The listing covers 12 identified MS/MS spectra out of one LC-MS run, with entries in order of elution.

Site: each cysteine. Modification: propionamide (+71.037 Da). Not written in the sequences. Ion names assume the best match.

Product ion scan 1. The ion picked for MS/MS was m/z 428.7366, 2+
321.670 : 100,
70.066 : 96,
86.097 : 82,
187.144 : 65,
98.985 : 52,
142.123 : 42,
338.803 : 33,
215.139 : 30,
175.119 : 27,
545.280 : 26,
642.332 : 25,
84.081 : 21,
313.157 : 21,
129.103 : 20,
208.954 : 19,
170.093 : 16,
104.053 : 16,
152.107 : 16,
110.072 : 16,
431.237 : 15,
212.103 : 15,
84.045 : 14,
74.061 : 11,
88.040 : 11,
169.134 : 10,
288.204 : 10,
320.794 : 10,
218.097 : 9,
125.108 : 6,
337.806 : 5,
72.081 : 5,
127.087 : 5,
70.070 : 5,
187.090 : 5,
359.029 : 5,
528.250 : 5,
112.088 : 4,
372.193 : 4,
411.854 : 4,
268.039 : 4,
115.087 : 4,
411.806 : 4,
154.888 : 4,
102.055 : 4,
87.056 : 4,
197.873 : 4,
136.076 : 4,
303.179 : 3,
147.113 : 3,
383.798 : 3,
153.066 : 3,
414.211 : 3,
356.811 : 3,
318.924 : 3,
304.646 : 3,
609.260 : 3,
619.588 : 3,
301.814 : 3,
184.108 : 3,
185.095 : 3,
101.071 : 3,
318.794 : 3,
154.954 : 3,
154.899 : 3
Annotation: 70.066 imm(P) | 74.061 imm(T) | 84.045 imm(Q-NH3) | 86.097 imm(L/I) | 87.056 imm(N) | 101.071 imm(Q) | 112.088 imm(R-NH3) | 175.119 y1 | 184.108 internal PN-CO | 187.144 a2 | 212.103 internal PN | 215.139 b2 | 303.179 y2 | 313.157 y5-NH3 2+ | 321.670 y5 2+ | 372.193 y6 2+ | 414.211 y3-NH3 | 431.237 y3 | 528.250 y4-NH3 | 545.280 y4 | 642.332 y5
Peptide call: LTPNQQR
Estimated confidence: 99%
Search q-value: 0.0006 | Protein's organism: Homo sapiens

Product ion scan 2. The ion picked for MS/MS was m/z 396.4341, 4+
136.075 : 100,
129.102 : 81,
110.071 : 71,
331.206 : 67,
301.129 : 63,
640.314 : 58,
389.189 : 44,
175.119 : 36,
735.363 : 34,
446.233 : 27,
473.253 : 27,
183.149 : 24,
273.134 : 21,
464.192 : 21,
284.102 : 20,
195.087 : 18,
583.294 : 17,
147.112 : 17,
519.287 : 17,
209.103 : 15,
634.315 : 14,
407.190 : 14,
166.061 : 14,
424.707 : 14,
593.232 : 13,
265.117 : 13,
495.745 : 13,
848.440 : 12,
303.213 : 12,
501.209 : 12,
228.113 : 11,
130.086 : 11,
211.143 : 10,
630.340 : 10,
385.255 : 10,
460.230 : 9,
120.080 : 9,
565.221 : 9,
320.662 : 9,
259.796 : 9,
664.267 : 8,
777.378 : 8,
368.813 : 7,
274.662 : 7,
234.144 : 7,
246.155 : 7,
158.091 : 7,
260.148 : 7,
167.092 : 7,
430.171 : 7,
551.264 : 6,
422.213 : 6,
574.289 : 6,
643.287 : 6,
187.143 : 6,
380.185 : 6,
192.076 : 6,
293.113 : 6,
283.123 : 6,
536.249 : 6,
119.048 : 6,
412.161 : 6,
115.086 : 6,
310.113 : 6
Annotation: 110.071 imm(H) | 136.075 imm(Y) | 158.091 y1-NH3 | 167.092 internal HG-CO | 175.119 y1 | 195.087 internal HG | 209.103 internal AH | 259.796 y7 3+ | 265.117 internal YE-CO | 273.134 a2 | 283.123 b2-H2O | 293.113 internal YE | 301.129 b2 | 310.113 internal GHD | 320.662 y6 2+ | 331.206 y3 | 380.185 y7-H2O 2+ | 389.189 y7 2+ | 412.161 internal HYE-H2O | 424.707 y8 2+ | 430.171 internal HYE | 446.233 y4 | 460.230 y9 2+ | 464.192 b3 | 495.745 y10 2+ | 501.209 internal HYEA | 551.264 y11-H2O 2+ | 583.294 y5 | 593.232 b4 | 640.314 y6 | 664.267 b5 | 777.378 y7
Peptide call: YHYEAAAHGHDGVR
Estimated confidence: 99%
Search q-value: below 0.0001 | Protein's organism: Homo sapiens

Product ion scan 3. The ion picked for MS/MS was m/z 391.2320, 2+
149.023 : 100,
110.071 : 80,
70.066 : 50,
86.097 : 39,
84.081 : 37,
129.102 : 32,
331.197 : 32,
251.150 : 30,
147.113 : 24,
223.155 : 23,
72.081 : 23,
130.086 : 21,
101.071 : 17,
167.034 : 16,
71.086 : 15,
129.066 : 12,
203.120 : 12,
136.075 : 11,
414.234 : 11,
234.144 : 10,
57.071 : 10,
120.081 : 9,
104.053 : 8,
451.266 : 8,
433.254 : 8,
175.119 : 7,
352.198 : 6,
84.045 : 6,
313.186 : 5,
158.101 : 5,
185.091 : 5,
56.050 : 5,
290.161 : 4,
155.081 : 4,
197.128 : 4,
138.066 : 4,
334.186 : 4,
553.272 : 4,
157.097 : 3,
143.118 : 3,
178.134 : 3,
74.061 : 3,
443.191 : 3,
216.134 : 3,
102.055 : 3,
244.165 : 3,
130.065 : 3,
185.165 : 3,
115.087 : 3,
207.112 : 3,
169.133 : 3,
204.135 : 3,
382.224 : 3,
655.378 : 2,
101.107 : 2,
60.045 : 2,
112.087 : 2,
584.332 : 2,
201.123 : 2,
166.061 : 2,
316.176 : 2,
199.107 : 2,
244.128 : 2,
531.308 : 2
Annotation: 60.045 imm(S) | 70.066 imm(P) | 84.081 imm(K-NH3) | 86.097 imm(L/I) | 101.107 imm(K) | 110.071 imm(H) | 129.102 y1-H2O | 130.086 y1-NH3 | 147.113 y1 | 157.097 internal PS-CO | 185.091 internal PS | 201.123 internal LS | 216.134 y2-H2O | 223.155 a2 | 234.144 y2 | 251.150 b2 | 313.186 y3-H2O | 331.197 y3 | 382.224 prec-H2O 2+ | 433.254 b4-H2O | 451.266 b4 | 531.308 y5
Peptide call: HLSIPSK
Estimated confidence: 98%
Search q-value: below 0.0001 | Protein's organism: Homo sapiens

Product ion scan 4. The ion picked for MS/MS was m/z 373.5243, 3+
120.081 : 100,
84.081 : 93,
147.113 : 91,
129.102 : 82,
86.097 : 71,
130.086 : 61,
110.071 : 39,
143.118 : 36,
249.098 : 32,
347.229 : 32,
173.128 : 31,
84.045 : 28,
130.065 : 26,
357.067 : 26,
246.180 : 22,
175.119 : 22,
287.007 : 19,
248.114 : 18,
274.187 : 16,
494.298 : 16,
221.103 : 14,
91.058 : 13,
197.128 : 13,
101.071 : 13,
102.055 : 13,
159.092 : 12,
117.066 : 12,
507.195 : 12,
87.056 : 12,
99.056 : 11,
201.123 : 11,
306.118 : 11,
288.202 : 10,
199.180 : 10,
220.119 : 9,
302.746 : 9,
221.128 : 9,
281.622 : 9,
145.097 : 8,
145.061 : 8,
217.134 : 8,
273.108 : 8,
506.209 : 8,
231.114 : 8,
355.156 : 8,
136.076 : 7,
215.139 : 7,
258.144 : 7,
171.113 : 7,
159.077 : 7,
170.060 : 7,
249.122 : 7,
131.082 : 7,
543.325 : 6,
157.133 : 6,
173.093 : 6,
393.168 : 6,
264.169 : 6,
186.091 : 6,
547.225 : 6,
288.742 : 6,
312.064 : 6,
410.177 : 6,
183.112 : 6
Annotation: 84.045 imm(Q-NH3) | 84.081 imm(K-NH3) | 87.056 imm(N) | 101.071 a1 | 110.071 imm(H) | 120.081 imm(F) | 129.102 y1-H2O | 130.086 y1-NH3 | 147.113 y1 | 246.180 y2 | 248.114 b2-H2O | 249.098 b2-NH3 | 306.118 b3-NH3 | 347.229 y3 | 410.177 b4 | 494.298 y4 | 506.209 b5-H2O | 507.195 b5-NH3
Peptide call: QHGSNTFTVK
Estimated confidence: 99%
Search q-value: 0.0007 | Protein's organism: Homo sapiens

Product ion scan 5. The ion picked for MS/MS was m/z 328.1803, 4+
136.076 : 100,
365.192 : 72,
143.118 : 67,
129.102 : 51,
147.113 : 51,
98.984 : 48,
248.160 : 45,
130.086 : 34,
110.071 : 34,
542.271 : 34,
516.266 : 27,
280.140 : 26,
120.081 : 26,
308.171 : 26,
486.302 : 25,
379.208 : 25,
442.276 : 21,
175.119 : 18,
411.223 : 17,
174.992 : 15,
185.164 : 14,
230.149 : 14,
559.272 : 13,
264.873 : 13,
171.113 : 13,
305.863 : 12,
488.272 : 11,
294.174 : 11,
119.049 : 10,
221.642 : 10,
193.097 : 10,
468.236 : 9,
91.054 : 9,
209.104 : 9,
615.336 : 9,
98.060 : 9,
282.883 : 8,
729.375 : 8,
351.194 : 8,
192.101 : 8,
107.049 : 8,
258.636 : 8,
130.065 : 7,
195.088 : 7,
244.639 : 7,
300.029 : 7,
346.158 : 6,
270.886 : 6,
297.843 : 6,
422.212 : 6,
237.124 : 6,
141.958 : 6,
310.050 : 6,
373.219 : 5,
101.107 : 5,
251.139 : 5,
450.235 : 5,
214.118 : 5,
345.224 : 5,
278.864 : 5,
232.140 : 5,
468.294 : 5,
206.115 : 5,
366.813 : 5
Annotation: 101.107 imm(K) | 110.071 imm(H) | 129.102 y1-H2O | 130.086 y1-NH3 | 136.076 imm(Y) | 143.118 a2 | 147.113 y1 | 171.113 b2 | 206.115 y3 2+ | 209.104 internal HA | 214.118 internal VN | 230.149 y2-H2O | 248.160 y2 | 258.636 b5 2+ | 308.171 b3 | 365.192 b7 2+ | 379.208 b4 | 411.223 y3 | 422.212 internal AHVN | 450.235 y4-H2O | 488.272 a5 | 516.266 b5 | 615.336 b6 | 729.375 b7
Peptide call: AVHAHVNLGYTK
Estimated confidence: 99%
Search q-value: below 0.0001 | Protein's organism: Homo sapiens

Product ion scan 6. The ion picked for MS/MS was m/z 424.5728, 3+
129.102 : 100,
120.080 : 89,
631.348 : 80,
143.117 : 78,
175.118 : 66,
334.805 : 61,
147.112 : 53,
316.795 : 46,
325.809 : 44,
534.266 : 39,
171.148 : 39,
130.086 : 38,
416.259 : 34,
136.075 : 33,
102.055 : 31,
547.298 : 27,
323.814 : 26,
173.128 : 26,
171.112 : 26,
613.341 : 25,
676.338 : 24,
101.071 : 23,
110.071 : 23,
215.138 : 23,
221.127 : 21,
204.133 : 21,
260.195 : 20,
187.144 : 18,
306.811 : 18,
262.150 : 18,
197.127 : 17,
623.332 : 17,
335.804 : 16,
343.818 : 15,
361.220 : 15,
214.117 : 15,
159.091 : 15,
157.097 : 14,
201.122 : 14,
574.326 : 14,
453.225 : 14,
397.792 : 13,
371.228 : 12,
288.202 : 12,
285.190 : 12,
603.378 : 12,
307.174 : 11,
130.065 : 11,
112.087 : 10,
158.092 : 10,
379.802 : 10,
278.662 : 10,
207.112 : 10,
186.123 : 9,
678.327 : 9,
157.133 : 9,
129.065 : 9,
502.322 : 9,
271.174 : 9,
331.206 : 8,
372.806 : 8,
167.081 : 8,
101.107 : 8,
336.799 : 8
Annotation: 101.071 imm(Q) | 112.087 imm(R-NH3) | 129.102 a2 | 157.097 b2 | 158.092 y1-NH3 | 175.118 y1 | 186.123 a3 | 214.117 b3 | 271.174 y2-NH3 | 278.662 y6-H2O 2+ | 288.202 y2 | 307.174 y7-H2O 2+ | 416.259 y4 | 574.326 y6 | 613.341 y7-H2O | 631.348 y7
Peptide call: VGGVQSLGGTGALR
Estimated confidence: 99%
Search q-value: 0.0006 | Protein's organism: Homo sapiens

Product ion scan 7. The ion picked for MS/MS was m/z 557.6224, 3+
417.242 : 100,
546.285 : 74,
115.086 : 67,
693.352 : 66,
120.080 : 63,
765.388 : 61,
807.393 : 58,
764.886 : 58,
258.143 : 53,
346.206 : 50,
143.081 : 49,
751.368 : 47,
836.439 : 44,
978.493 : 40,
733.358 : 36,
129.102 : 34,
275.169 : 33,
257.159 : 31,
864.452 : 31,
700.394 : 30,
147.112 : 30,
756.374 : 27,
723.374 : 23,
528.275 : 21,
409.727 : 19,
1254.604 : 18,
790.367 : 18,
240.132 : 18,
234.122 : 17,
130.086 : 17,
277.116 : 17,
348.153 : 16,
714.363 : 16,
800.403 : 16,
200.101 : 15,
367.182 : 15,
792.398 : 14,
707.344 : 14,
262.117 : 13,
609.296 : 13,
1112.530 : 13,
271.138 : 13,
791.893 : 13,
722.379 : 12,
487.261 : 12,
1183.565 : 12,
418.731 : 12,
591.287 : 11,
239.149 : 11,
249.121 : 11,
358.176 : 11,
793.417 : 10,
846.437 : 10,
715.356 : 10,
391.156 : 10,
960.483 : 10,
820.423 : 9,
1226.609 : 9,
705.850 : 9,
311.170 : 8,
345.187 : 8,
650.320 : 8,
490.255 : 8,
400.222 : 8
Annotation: 115.086 a2 | 120.080 imm(F) | 129.102 y1-H2O | 130.086 y1-NH3 | 143.081 b2 | 147.112 y1 | 200.101 internal AQ | 234.122 internal NF-CO | 249.121 internal FE-CO | 257.159 y2-H2O | 258.143 y2-NH3 | 262.117 internal NF | 271.138 internal AAQ | 275.169 y2 | 277.116 internal FE | 345.187 internal TSR | 346.206 y3 | 348.153 internal FEA | 367.182 b7-H2O 2+ | 391.156 internal NFE | 417.242 y4 | 487.261 b5 | 528.275 y5-H2O | 546.285 y5 | 650.320 b6 | 693.352 y6 | 705.850 y12-NH3 2+ | 714.363 y12 2+ | 723.374 a7 | 733.358 b7-H2O | 751.368 b7 | 756.374 y13-NH3 2+ | 764.886 y13 2+ | 765.388 y13 2+ isotope | 790.367 y7-NH3 | 791.893 y14-NH3 2+ | 792.398 y14-NH3 2+ isotope | 800.403 y14 2+ | 807.393 y7 | 846.437 b8-H2O | 864.452 b8 | 960.483 b9-H2O | 978.493 b9 | 1226.609 a11 | 1254.604 b11
Peptide call: AATSRYTLNFEAAQK
Estimated confidence: 99%
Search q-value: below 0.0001 | Protein's organism: Homo sapiens

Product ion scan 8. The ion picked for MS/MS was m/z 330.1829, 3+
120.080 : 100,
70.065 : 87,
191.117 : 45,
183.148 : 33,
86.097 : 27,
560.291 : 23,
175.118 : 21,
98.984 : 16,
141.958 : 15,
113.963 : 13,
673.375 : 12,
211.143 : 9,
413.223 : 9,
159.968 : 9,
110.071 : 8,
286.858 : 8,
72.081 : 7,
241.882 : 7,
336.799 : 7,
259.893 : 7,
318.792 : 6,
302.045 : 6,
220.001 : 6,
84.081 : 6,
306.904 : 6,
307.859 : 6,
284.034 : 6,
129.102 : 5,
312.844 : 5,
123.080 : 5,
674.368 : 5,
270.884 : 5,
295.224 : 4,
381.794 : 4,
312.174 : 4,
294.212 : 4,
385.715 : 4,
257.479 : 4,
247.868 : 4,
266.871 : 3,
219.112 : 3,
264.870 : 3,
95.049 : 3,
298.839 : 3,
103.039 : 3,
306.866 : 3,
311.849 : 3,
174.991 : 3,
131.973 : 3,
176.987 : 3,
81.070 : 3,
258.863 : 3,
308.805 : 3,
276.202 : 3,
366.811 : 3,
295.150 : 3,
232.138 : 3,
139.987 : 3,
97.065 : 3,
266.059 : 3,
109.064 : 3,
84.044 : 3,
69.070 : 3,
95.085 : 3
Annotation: 70.065 imm(P) | 86.097 imm(L/I) | 110.071 imm(H) | 120.080 imm(F) | 175.118 y1 | 183.148 internal PL-CO | 191.117 a2 | 211.143 internal PL | 219.112 b2 | 257.479 y6 3+ | 295.150 y2-NH3 | 312.174 y2 | 385.715 y6 2+ | 413.223 y3 | 560.291 y4 | 673.375 y5
Peptide call: AFPLFTHR
Estimated confidence: 99%
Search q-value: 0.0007 | Protein's organism: Homo sapiens

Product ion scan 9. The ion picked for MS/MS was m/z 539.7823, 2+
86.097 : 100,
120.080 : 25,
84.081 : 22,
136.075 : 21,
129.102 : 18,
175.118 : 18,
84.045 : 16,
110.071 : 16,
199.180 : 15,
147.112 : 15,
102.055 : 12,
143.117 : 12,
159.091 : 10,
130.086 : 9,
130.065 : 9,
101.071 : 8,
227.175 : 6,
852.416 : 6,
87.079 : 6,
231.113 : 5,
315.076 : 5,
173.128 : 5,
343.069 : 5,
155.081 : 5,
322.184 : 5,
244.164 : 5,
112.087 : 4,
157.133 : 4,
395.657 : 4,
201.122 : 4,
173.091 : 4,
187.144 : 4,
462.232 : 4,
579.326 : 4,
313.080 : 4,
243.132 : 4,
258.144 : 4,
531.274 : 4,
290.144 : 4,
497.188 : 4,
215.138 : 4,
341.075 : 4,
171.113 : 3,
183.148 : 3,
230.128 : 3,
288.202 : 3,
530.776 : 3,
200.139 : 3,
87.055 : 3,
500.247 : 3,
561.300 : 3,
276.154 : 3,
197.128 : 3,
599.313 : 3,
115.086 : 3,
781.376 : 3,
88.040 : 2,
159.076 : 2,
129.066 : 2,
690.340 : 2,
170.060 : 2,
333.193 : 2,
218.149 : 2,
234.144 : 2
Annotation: 84.045 imm(E-H2O) | 84.081 imm(K-NH3) | 86.097 imm(L/I) | 101.071 a1 | 102.055 imm(E) | 120.080 imm(F) | 129.102 y1-H2O | 130.086 y1-NH3 | 147.112 y1 | 159.091 imm(W) | 258.144 y2-H2O | 276.154 y2 | 462.232 y3 | 500.247 b4-H2O | 530.776 prec-H2O 2+ | 531.274 prec-H2O 2+ isotope | 561.300 y4 | 599.313 b5-H2O | 690.340 y5
Peptide call: QFLEVWEK
Estimated confidence: 99%
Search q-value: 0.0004 | Protein's organism: Homo sapiens

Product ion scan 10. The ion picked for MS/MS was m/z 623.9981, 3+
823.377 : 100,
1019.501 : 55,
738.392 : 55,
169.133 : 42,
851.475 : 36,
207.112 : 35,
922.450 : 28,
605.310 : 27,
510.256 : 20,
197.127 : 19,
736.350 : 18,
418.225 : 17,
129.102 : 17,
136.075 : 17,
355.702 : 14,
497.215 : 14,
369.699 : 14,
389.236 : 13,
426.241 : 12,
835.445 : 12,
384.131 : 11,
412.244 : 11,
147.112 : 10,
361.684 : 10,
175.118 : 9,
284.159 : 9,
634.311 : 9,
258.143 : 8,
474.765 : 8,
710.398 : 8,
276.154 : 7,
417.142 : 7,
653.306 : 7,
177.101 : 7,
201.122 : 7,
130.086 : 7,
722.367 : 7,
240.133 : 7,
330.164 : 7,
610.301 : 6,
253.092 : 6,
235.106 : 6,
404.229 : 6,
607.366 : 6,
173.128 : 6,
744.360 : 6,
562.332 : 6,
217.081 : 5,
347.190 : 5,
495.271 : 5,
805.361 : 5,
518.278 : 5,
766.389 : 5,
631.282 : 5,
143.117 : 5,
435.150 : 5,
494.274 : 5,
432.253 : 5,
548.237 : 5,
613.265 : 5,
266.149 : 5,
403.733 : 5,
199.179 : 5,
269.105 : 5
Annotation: 129.102 y1-H2O | 130.086 y1-NH3 | 147.112 y1 | 169.133 internal PV-CO | 197.127 internal PV | 217.081 internal SE | 253.092 internal DH | 258.143 y2-H2O | 266.149 internal PVS-H2O | 269.105 internal HM | 276.154 y2 | 284.159 internal PVS | 330.164 internal SEL | 369.699 b6 2+ | 384.131 internal DHM | 389.236 y3 | 426.241 b7 2+ | 435.150 internal SMSE | 474.765 b8 2+ | 494.274 b4 | 495.271 internal HMLI | 497.215 internal DHML | 510.256 y9 2+ | 518.278 y4 | 605.310 y5 | 710.398 a6 | 736.350 y6 | 738.392 b6 | 823.377 y7 | 851.475 b7 | 922.450 y8 | 1019.501 y9
Peptide call: LKDHMLIPVSMSELEK
Estimated confidence: 99%
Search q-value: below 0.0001 | Protein's organism: Homo sapiens

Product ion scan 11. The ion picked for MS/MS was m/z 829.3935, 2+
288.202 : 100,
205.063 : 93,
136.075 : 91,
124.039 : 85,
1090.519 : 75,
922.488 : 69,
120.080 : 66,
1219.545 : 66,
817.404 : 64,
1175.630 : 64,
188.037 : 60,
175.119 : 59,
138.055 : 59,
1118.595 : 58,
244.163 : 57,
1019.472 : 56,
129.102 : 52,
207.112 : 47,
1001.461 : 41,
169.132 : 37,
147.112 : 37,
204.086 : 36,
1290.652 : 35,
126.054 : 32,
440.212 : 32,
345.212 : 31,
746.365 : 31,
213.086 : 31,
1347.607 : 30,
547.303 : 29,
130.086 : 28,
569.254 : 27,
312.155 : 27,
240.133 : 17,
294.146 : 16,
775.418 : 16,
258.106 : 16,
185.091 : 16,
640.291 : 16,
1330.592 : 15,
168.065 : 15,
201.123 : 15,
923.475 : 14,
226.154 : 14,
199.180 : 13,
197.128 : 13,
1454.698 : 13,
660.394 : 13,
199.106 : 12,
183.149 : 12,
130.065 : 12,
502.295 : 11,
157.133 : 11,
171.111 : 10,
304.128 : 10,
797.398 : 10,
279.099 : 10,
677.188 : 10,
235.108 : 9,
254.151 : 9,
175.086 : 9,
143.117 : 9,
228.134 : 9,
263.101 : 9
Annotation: 120.080 imm(F) | 129.102 y1-H2O | 130.086 y1-NH3 | 136.075 imm(Y) | 147.112 y1 | 205.063 b2 | 226.154 y2-H2O | 244.163 y2 | 254.151 internal GPV | 304.128 b3-CH4SO | 345.212 y3 | 547.303 y5 | 660.394 y6 | 775.418 y7 | 922.488 y8 | 1118.595 y10 | 1175.630 y11 | 1290.652 y12
Peptide call: GM(+15.99)YDGPVFDLTTTPK
Estimated confidence: 99%
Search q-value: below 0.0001 | Protein's organism: Homo sapiens

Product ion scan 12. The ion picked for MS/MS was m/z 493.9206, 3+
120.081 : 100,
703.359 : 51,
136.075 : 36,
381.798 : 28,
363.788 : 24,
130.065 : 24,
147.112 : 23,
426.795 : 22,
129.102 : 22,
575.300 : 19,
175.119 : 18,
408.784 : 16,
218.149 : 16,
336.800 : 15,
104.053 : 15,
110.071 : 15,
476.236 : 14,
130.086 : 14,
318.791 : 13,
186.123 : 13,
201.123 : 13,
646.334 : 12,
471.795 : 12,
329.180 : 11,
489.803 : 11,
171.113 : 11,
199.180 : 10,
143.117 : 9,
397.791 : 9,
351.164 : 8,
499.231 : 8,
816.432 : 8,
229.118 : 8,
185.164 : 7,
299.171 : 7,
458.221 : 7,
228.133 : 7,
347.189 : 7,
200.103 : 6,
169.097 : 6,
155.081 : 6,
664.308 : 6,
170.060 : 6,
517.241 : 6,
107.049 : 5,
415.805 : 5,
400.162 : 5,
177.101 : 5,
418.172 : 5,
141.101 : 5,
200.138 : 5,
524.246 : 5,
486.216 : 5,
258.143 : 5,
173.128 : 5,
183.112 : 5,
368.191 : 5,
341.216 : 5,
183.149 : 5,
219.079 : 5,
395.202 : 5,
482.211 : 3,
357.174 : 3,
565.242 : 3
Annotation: 104.053 imm(M) | 120.081 imm(F) | 129.102 y1-H2O | 130.086 y1-NH3 | 143.117 internal AV-CO | 147.112 y1 | 171.113 internal AV | 200.103 b2 | 200.138 y2-H2O | 201.123 y2-NH3 | 218.149 y2 | 219.079 internal SM | 228.133 internal GAV | 229.118 internal VE | 258.143 internal AVS | 299.171 b3 | 329.180 y3-H2O | 341.216 internal LGAV | 347.189 y3 | 357.174 internal GAVE | 368.191 b4-H2O | 458.221 y4-H2O | 476.236 y4 | 499.231 b5-H2O | 517.241 b5 | 575.300 y5 | 646.334 y6 | 664.308 b6 | 703.359 y7 | 816.432 y8
Peptide call: QAVSMFLGAVEEAK
Estimated confidence: 99%
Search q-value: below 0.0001 | Protein's organism: Homo sapiens

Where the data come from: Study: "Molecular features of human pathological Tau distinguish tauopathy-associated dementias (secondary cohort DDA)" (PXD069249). The origin of the sample is Homo sapiens. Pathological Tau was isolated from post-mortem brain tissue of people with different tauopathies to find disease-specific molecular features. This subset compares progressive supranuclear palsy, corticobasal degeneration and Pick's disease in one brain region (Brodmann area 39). Brain homogenised, sarkosyl-insoluble fraction isolated, FASP digestion with trypsin, C18 desalting; nanoLC (120 min gradient, C18) on Q Exactive, label-free DDA with HCD. The sample: material: brain tissue, Brodmann area 39; extract: sarkosyl-insoluble fraction; clinical group: progressive supranuclear palsy. The proteins had been digested by trypsin. Instrument used: Q Exactive HF. Fragmentation used: HCD.